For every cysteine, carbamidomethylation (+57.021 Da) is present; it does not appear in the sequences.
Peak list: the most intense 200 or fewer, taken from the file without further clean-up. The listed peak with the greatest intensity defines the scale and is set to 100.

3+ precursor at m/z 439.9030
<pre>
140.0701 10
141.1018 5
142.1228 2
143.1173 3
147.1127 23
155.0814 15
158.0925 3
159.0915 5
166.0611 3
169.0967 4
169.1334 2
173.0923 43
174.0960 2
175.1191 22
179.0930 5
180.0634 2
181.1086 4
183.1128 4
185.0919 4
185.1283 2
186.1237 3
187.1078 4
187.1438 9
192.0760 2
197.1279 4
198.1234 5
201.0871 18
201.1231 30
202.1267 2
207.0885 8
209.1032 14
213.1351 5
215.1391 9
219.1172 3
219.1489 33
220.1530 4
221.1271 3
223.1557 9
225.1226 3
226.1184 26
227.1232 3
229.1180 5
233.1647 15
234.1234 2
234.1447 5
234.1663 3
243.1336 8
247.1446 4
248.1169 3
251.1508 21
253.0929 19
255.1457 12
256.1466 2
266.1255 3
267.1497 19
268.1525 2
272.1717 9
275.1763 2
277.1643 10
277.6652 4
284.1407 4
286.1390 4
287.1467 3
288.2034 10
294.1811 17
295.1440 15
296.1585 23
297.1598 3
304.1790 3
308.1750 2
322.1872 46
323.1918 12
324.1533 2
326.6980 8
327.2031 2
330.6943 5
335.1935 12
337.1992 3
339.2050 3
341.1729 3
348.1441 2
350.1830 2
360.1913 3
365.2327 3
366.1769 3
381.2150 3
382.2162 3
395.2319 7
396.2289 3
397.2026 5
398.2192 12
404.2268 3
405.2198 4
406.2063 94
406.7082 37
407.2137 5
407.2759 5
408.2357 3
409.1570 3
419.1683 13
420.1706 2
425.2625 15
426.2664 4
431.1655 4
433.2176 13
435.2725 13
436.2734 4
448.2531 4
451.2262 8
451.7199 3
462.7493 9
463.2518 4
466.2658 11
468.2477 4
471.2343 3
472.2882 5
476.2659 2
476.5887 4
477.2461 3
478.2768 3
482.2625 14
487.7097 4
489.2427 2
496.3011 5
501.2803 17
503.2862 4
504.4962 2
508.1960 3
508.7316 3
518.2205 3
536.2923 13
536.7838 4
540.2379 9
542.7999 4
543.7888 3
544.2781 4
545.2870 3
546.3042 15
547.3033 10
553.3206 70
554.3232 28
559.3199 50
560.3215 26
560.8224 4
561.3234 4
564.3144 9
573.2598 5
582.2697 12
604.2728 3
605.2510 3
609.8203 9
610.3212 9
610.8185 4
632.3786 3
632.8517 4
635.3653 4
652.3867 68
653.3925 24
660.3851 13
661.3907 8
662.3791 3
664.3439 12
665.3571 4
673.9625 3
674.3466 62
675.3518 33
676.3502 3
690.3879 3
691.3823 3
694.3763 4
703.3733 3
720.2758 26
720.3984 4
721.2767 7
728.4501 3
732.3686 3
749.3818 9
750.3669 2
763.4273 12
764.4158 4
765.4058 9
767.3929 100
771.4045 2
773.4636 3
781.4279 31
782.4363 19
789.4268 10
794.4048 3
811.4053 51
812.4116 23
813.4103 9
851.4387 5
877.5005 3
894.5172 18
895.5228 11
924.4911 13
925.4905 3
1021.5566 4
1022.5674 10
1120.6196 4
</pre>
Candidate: VFFIHDSSLPR (0.99)
Mods: none
Share of listed intensity explained: 28%
Cleavages seen: 9 of 10
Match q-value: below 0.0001
Source protein: Peptidase M16 (B9G79_13245, A0A1Z3NAK2)
Organism: Bdellovibrio bacteriovorus
Measured neutral mass: 1316.687 Da
Residues whose order the peaks leave open: S8-L9
Fragment matches: 175.1191: y1, 272.1717: y2, 472.2882: y4, 559.3199: y5, 674.3466: y6, 811.4053: y7, 406.2063: y7^2, 924.4911: y8, 462.7493: y8^2, 609.8203: y10^2, 247.1446: b2, 158.0925: y1-NH3, 255.1457: y2-NH3, 397.2026: y7-H2O^2, 219.1489: a2, 366.1769: internal-IHD, 398.2192: internal-FIH, 545.2870: internal-FFIH, 220.1530: a2 isotope, 256.1466: y2-NH3 isotope, 406.7082: y7^2 isotope, 407.2137: y7^2 2nd isotope, 463.2518: y8^2 isotope, 560.3215: y5 isotope, 561.3234: y5 2nd isotope, 610.3212: y10^2 isotope, 610.8185: y10^2 2nd isotope, 675.3518: y6 isotope, 676.3502: y6 2nd isotope, 812.4116: y7 isotope, 813.4103: y7 2nd isotope, 925.4905: y8 isotope
Probable co-eluting peptide: AELAHLPQLEVGAHLR [z=4] - 201.0871: b2, 288.2034: y2, 425.2625: y3, 496.3011: y4, 553.3206: y5, 652.3867: y6, 781.4279: y7, 894.5172: y8

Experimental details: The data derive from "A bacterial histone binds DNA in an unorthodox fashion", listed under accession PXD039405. Recorded for this sample: organism: Bdellovibrio bacteriovorus; material: cells; extract: whole cell extract; method: Q Exactive, HCD, 120 min gradient. Protease used: trypsin. How were the ions fragmented? By HCD.